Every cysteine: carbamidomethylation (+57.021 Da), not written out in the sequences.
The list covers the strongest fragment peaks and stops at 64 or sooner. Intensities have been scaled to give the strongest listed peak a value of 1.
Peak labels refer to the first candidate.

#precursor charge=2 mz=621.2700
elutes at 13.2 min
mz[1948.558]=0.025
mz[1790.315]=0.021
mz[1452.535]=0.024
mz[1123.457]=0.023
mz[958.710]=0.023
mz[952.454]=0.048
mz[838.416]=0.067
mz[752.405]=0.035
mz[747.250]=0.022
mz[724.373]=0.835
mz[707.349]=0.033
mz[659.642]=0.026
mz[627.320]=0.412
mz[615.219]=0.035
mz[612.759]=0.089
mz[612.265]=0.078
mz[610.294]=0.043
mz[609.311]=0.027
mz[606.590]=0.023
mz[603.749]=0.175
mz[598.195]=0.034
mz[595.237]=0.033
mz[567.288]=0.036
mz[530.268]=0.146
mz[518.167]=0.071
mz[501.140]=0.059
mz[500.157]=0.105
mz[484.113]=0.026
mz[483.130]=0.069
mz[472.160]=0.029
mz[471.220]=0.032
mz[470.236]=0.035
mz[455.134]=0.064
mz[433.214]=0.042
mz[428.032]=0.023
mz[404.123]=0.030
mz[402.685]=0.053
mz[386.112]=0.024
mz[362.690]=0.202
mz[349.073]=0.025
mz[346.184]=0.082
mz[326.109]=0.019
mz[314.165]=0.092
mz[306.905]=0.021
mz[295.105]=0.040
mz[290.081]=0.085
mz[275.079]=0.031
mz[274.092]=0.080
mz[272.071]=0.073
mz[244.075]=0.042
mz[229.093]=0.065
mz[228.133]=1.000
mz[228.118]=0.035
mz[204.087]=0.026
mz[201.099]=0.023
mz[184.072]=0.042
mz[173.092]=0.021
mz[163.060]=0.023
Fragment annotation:
346.18  y4
433.21  y5 +S
530.27  y6 +P
627.32  y7 +P
314.17  y7^2
724.37  y8 +P
362.69  y8^2
838.42  y9 +N
952.45  y10 +N
290.08  b2 +EC
404.12  b3 +N
518.17  b4 +N
615.22  b5 +P
609.31  y7-18
610.29  y7-17
707.35  y8-17
272.07  b2-18
386.11  b3-18
500.16  b4-18
501.14  b4-17
598.20  b5-17
612.27  prec-18^2
612.76  prec-17^2
201.10  internal NN-28
229.09  internal NN
275.08  internal CN
Potential peptides:
* ECNNPPPSGGGR, probability 99%
PTMs: only the fixed ones | Theoretical neutral mass: 1240.5255 Da | Precursor error: -0.0 ppm | Precursor neutral mass: 1240.525 Da | Residues the ladder does not order: E1-C2, G9-R12

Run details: The peptides come from proteins digested with trypsin. Acquired with HCD fragmentation.